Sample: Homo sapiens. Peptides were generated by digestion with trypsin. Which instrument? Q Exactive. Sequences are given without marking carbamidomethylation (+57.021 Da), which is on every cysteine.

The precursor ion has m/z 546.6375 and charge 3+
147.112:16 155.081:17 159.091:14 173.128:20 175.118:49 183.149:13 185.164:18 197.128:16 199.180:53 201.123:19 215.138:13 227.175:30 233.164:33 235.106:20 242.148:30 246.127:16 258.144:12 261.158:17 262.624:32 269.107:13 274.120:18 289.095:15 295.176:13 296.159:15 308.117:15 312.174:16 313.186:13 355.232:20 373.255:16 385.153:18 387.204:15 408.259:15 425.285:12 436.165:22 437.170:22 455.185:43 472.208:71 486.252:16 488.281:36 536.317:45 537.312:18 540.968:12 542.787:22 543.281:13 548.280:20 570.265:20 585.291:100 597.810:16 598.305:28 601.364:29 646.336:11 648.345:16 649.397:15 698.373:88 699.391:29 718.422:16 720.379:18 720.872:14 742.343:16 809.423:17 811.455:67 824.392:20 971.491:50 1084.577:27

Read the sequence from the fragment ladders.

From precursor m/z 546.6375 and charge 3+, the neutral mass comes to 1636.891 Da.

y ions: C-terminus first, starting mass water plus a proton (19.018):
y1 175.118: +156.100 = R
y2 312.174: +137.056 = H
y3 472.208: +160.034 = C(+57.02)
y4 585.291: +113.083 = L/I
y5 698.373: +113.082 = L/I
y6 811.455: +113.082 = L/I
y7 971.491: +160.036 = C(+57.02)
y8 1084.577: +113.086 = L/I
Beyond the last y ion, up to the whole peptide (MH+): 553.32 = an unresolved gap

The steps fix [553.32]LCLLLCHR, where a mass stands for residues that they leave open. Each L may be isoleucine.

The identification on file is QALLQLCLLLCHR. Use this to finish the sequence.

QALLQ accounts for the 553.32 gap (calc. 553.322).
Total: 1636.891 Da calculated, 1636.891 Da from the precursor.

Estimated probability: 99%
Labelled peaks:
| m/z | ion |
|---|---|
| 175.118 | y1 |
| 199.180 | internal LL-CO |
| 227.175 | internal LL |
| 242.148 | internal LQ |
| 246.127 | internal LC-CO |
| 274.120 | internal LC |
| 295.176 | b3-H2O |
| 296.159 | b3-NH3 |
| 312.174 | y2 |
| 313.186 | b3 |
| 355.232 | internal LLQ |
| 387.204 | internal LCL |
| 408.259 | b4-H2O |
| 455.185 | y3-NH3 |
| 472.208 | y3 |
| 486.252 | y7^2+ |
| 536.317 | b5-H2O |
| 537.312 | b5-NH3 |
| 540.968 | p-NH3^3+ |
| 542.787 | y8^2+ |
| 585.291 | y4 |
| 598.305 | y9-NH3^2+ |
| 649.397 | b6-H2O |
| 698.373 | y5 |
| 809.423 | b7-H2O |
| 811.455 | y6 |
| 971.491 | y7 |
| 1084.577 | y8 |